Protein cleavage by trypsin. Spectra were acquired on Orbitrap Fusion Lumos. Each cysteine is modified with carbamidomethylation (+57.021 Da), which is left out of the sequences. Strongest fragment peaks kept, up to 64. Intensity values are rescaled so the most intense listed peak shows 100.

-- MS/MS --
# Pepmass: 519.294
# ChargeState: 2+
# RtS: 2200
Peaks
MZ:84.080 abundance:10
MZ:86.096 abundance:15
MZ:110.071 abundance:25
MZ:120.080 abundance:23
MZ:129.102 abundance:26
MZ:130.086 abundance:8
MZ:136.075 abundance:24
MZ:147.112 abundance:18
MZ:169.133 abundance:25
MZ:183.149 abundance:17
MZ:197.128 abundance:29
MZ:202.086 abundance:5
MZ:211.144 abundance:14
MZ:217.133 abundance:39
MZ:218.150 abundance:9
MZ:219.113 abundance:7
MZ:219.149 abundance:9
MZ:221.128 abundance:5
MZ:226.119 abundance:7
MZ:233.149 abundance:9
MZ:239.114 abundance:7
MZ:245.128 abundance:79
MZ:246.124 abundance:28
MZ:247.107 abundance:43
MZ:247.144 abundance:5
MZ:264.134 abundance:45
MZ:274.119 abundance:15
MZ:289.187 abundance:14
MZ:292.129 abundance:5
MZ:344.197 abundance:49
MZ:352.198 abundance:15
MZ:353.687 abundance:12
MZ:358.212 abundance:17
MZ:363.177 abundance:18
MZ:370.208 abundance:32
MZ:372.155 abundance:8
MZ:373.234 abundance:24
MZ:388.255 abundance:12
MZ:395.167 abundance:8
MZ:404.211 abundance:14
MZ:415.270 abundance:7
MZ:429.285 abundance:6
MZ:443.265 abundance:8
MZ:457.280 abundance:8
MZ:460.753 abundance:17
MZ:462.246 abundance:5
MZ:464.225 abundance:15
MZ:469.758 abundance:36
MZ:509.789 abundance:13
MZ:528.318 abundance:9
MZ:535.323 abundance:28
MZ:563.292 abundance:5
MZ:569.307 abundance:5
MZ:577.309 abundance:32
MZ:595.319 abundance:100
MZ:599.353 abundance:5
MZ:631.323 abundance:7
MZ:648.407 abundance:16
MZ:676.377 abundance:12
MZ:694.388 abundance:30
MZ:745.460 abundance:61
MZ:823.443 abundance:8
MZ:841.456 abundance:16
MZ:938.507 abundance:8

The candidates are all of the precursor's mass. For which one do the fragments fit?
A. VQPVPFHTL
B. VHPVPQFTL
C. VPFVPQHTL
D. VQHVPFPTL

C fits best.

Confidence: 99%
Marked peaks: 595.32 is y5 | 344.20 is b3 | 469.76 is y8(2+) | 577.31 is y5-H2O | 370.21 is y3 | 694.39 is y6 | 197.13 is b2 | 110.07 is immonium H | 169.13 is a2 | 120.08 is immonium F | 363.18 is internal-PQH | 460.75 is y8-H2O(2+) | 841.46 is y7 | 352.20 is y3-H2O | 86.10 is immonium L/I | 464.23 is internal-PQHT | 676.38 is y6-H2O | 233.15 is y2 | 443.27 is b4 | 938.51 is y8 | 823.44 is y7-H2O | 415.27 is a4 | 462.25 is internal-VPQH | 569.31 is internal-PFVPQ